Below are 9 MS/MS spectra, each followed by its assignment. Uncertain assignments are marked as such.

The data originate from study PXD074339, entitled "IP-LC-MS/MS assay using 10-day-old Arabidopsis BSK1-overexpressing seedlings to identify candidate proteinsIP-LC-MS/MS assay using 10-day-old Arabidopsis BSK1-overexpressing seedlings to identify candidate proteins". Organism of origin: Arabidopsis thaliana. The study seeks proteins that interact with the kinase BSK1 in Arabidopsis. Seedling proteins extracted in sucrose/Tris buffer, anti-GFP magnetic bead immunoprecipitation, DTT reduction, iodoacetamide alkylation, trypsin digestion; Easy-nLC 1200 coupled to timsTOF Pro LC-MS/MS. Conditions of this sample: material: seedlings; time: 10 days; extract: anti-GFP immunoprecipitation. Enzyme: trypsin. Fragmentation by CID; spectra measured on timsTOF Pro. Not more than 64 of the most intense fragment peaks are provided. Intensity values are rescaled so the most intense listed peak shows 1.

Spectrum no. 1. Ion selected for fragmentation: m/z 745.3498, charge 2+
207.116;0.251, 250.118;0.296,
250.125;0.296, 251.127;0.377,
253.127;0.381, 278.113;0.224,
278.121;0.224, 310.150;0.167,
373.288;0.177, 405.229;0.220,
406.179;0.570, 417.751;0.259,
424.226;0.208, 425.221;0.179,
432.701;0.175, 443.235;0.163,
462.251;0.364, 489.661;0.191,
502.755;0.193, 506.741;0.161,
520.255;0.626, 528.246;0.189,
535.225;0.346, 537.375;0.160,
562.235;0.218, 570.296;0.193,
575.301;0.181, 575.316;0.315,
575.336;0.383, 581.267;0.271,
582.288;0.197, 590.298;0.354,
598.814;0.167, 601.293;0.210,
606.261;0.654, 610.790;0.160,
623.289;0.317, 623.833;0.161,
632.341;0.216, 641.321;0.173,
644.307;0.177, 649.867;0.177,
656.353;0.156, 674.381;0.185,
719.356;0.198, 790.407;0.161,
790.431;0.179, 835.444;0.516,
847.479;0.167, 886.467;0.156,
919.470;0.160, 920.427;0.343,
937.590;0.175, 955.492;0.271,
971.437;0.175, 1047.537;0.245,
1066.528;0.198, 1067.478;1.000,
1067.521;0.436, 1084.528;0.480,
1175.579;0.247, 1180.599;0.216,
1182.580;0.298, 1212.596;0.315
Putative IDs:
  NYQEAKDAFLGSF [confident, 99%]
Molecular formula: C68H96N16O22 | Calculated mass: 1488.6885 Da | Mass error: -2.3 ppm | Taxon: Bos taurus
Labelled peaks:
570.296,y5
641.321,y6
955.492,y9
1084.528,y10
1212.596,y11
278.113,b2
406.179,b3
535.225,b4
606.261,b5
920.427,b8
1067.478,b9
1066.528,y10-18
1067.521,y10-17
610.790,b11-17^2
250.118,a2

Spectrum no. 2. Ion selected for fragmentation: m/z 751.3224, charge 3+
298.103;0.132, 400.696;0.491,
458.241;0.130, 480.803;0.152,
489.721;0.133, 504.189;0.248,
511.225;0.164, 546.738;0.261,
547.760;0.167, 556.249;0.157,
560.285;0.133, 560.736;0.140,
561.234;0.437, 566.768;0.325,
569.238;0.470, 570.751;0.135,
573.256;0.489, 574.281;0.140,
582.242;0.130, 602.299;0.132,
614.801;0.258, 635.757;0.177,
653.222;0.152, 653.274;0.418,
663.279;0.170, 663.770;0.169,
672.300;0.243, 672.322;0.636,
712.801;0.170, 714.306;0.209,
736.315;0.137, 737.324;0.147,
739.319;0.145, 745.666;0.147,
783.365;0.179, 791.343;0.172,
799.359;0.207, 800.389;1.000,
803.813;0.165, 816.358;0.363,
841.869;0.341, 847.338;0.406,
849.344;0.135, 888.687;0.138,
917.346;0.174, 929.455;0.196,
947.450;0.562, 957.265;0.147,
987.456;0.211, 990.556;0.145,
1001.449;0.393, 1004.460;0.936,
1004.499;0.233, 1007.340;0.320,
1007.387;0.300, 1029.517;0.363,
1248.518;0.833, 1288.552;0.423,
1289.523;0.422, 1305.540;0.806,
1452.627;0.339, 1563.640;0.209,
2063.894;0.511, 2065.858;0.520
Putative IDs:
  KEAENC[Carbamidomethyl]DC[Carbamidomethyl]LQGFQVC[Carbamidomethyl]HSLG [fairly confident, 90%]
Molecular formula: C91H142N28O33S3 | Calculated mass: 2250.9456 Da | Mass error: -0.1 ppm
Labelled peaks:
573.256,y5
672.322,y6
800.389,y7
400.696,y7^2
947.450,y8
566.768,y10^2
847.338,b7
504.189,b8^2
560.736,b9^2
1248.518,b10
1305.540,b11
653.274,b11^2
987.456,y9-17
614.801,y11-17^2
1563.640,b13-17

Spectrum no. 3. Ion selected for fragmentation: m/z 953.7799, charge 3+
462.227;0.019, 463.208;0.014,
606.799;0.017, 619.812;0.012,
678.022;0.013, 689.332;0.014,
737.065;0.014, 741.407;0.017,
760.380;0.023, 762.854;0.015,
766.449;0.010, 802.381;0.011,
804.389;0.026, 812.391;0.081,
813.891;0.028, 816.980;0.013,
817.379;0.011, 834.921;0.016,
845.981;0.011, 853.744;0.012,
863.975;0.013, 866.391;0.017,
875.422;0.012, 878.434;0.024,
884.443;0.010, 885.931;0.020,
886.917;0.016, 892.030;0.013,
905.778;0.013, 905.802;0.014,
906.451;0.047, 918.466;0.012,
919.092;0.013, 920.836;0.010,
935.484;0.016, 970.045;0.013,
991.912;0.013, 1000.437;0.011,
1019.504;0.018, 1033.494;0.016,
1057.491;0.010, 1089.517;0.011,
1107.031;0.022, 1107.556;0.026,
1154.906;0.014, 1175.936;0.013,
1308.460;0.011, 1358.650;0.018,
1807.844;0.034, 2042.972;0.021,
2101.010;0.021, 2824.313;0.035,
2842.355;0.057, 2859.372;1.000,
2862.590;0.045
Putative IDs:
  [Carbamidomethyl]-SGPYGQTFRPDNFVFGQSGAGNNWAK [doubtful, 30%]
Labelled peaks:
689.332,y6
760.380,y7
1089.517,y11
1107.031,y20^2
762.854,b13^2
812.391,b14^2
885.931,b15^2
2042.972,b18
1033.494,b9-18

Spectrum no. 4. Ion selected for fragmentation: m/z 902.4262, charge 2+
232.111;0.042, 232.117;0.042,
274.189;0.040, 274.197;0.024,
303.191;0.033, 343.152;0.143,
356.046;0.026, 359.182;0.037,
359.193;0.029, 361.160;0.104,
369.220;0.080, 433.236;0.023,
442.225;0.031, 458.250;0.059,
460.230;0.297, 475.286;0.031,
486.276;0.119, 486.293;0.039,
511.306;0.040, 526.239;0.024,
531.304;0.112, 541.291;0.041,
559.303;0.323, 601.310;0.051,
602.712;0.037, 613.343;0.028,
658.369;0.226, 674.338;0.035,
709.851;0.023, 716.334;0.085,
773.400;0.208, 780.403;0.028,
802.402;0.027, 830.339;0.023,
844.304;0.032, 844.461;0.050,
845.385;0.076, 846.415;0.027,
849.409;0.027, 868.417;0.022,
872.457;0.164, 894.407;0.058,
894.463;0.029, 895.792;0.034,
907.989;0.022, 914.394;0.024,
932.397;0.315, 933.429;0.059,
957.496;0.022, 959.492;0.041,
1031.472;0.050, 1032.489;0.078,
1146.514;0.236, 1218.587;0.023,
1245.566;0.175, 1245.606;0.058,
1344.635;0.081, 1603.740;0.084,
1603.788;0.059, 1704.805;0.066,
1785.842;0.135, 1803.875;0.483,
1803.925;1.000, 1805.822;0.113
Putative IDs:
  VTC[Carbamidomethyl]VVVDVSEEEPDVQ [confident, 99%]
Molecular formula: C75H122N18O31S | Calculated mass: 1802.8244 Da | Mass error: +7.4 ppm
Labelled peaks:
932.397,y8
1031.472,y9
1245.566,y11
1344.635,y12
1603.740,y14
1704.805,y15
361.160,b3
460.230,b4
559.303,b5
658.369,b6
773.400,b7
959.492,b9
914.394,y8-18
343.152,b3-18
442.225,b4-18
541.291,b5-18
531.304,a5
359.182,internal-C[Carbamidomethyl]VV
458.250,internal-C[Carbamidomethyl]VVV

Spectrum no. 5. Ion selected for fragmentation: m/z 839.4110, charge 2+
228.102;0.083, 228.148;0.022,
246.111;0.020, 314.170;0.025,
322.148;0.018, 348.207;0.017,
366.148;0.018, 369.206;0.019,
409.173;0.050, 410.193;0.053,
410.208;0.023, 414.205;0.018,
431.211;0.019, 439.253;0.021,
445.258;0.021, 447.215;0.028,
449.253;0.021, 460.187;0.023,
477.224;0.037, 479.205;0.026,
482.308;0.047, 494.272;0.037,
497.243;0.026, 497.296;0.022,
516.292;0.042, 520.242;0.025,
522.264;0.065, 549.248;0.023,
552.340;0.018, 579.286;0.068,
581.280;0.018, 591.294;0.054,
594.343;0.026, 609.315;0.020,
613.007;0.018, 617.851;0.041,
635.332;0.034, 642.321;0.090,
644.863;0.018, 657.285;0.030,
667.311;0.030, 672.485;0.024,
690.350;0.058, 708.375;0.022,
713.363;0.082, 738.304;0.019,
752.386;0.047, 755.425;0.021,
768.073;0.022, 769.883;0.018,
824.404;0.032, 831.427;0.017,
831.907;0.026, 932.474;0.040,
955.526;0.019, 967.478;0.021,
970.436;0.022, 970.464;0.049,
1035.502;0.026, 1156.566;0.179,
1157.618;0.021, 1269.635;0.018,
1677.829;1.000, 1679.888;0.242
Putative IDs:
  SSAYLSVEQAC[Carbamidomethyl]IH[Carbamidomethyl]R [leaning, 75%]
Labelled peaks:
369.206,y2
642.321,y4
713.363,y5
970.464,y7
1156.566,y9
1269.635,y10
635.332,y10^2
752.386,y12^2
246.111,b3
409.173,b4
522.264,b5
708.375,b7
824.404,y6-17
477.224,y7-17^2
228.102,b3-18
591.294,b6-18
690.350,b7-18
1677.829,parent

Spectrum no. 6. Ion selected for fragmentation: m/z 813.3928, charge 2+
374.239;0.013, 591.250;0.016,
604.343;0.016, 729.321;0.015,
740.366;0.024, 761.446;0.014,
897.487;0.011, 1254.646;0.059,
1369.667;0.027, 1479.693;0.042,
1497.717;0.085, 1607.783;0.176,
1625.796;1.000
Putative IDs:
  AGQN[Deamidated]GYHHRTELNK [fairly confident, 90%]
Molecular formula: C68H104N24O23 | Calculated mass: 1624.7706 Da | Mass error: +0.3 ppm
Labelled peaks:
374.239,y3
897.487,y7
1254.646,y10
1369.667,y11
1497.717,y12
1479.693,b13
740.366,y12-18^2

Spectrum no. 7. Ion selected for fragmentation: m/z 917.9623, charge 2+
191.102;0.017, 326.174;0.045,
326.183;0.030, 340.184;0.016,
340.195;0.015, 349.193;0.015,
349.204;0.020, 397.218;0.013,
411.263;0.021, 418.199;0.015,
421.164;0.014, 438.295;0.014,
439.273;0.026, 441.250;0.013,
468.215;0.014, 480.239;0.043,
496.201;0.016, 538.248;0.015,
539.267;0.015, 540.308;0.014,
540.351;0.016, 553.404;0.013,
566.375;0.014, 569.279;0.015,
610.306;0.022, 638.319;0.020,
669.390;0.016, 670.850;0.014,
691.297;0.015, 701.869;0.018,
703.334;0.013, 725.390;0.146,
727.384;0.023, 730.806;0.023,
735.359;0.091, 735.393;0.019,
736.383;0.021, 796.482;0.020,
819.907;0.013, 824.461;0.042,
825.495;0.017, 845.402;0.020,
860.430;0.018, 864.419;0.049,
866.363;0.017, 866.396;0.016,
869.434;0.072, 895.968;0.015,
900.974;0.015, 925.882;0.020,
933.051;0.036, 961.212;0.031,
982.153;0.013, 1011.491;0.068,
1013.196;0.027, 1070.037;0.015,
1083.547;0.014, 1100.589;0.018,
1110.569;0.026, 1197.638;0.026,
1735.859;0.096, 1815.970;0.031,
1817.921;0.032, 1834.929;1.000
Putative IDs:
  VPEITNAVFEPASMMAK [confident, 99%]
Molecular formula: C81H131N19O25S2 | Calculated mass: 1833.9005 Da | Mass error: +5.2 ppm
Labelled peaks:
349.193,y3
480.239,y4
735.359,y7
819.907,y15^2
1735.859,y16
326.174,b3
540.308,b5
725.390,b7
824.461,b8
1197.638,b11
1083.547,b10-17
1834.929,parent
421.164,internal-ASMM

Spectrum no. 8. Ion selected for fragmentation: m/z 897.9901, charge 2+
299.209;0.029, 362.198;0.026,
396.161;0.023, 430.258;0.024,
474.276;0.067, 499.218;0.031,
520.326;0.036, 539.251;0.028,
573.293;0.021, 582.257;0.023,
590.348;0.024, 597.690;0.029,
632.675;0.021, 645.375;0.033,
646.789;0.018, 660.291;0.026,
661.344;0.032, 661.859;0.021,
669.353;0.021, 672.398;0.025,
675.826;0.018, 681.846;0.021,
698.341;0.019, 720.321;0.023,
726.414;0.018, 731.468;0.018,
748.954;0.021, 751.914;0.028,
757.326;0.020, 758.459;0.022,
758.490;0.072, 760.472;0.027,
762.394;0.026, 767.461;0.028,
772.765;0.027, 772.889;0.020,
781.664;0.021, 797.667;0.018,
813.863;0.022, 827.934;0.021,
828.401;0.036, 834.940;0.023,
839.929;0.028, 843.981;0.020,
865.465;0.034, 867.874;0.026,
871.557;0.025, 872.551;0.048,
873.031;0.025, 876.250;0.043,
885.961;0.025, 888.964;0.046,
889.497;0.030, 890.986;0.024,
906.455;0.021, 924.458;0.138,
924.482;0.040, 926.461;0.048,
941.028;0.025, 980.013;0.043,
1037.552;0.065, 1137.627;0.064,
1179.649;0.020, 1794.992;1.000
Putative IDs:
  FNVLK[Carbamidomethyl]VIPAGSSSSFGK [doubtful, 35%]
Labelled peaks:
924.458,y10
1037.552,y11
767.461,y15^2
474.276,b4
758.459,b6
871.557,b7
520.326,b9^2
906.455,y10-18
889.497,parent-17^2
1794.992,parent

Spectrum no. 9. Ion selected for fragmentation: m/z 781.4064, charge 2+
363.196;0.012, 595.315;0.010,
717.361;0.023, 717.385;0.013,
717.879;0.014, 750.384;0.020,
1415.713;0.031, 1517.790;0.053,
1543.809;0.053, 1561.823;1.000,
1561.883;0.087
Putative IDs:
  LC[Carbamidomethyl]VLHEKTPVSEK and a sodium ion in place of a proton (+21.982 Da), position not fixed by the fragments [tentative, 40%]
Labelled peaks:
595.315,y10^2
1415.713,b12